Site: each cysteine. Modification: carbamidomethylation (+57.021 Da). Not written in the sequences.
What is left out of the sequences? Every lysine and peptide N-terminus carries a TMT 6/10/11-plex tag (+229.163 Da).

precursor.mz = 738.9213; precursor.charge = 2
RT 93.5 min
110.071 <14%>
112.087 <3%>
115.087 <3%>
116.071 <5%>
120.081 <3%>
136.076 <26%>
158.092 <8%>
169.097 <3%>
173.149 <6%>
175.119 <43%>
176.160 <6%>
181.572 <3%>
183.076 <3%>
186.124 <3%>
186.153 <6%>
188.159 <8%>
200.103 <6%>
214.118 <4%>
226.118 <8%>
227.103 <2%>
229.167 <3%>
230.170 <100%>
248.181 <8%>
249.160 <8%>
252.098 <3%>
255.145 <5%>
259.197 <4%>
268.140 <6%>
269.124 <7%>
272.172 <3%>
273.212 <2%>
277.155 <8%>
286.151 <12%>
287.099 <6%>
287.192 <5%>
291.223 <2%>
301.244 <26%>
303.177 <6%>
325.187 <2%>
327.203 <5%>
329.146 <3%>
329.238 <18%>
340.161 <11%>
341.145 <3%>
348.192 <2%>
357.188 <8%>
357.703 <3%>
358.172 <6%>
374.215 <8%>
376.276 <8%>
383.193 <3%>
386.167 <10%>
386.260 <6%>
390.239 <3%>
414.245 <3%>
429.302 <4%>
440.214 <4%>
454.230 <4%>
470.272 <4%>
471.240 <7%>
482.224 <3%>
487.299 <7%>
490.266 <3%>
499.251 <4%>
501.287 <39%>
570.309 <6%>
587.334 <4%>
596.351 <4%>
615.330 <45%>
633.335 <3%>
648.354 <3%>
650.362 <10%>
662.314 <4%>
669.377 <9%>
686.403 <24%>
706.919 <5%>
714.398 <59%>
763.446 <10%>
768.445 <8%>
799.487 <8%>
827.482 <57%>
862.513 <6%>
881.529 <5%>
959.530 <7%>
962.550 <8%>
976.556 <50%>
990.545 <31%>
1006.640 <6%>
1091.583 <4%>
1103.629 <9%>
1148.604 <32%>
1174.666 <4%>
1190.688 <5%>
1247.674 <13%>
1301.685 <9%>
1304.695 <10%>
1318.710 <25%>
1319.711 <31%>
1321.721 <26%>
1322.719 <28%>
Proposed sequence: VGDNVLYLAQR, 0.99
Mods: only the fixed ones | Elemental formula: C63[13C]4H110N17[15N]O19 | Calculated mass: 1475.8299 Da | Error: -1.3 ppm | Share of listed intensity explained: 66% | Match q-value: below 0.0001 | Protein: Ferredoxin-2, mitochondrial (Fdx2, Q9CPW2) | Protein positions: 77-87 | Taxon: Mus musculus | Precursor neutral mass: 1475.828 Da
Explained peaks: 175.119 -> y1+ | 303.177 -> y2+ | 374.215 -> y3+ | 487.299 -> y4+ | 650.362 -> y5+ | 763.446 -> y6+ | 862.513 -> y7+ | 976.556 -> y8+ | 1091.583 -> y9+ | 1148.604 -> y10+ | 329.238 -> b1+ | 386.260 -> b2+ | 501.287 -> b3+ | 615.330 -> b4+ | 714.398 -> b5+ | 827.482 -> b6+ | 990.545 -> b7+ | 1103.629 -> b8+ | 1174.666 -> b9+ | 158.092 -> y1-NH3+ | 286.151 -> y2-NH3+ | 357.188 -> y3-NH3+ | 470.272 -> y4-NH3+ | 633.335 -> y5-NH3+ | 959.530 -> y8-NH3+ | 301.244 -> a1+ | 587.334 -> a4+ | 686.403 -> a5+ | 799.487 -> a6+ | 962.550 -> a7+ | 186.124 -> internal-NV-CO | 200.103 -> internal-AQ | 214.118 -> internal-NV | 249.160 -> internal-LY-CO | 277.155 -> internal-LY | 287.099 -> internal-GDN | 327.203 -> internal-NVL | 329.146 -> internal-DNV | 348.192 -> internal-YLA | 386.167 -> internal-GDNV | 390.239 -> internal-LYL | 490.266 -> internal-NVLY | 112.087 -> imm(R-NH3) | 136.076 -> imm(Y) | 230.170 -> tag ion

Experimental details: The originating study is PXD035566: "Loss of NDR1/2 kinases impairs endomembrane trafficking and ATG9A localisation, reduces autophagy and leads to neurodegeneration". Sample: Mus musculus. Digested with trypsin. Tandem mass spectra were obtained on Orbitrap Eclipse by means of HCD fragmentation.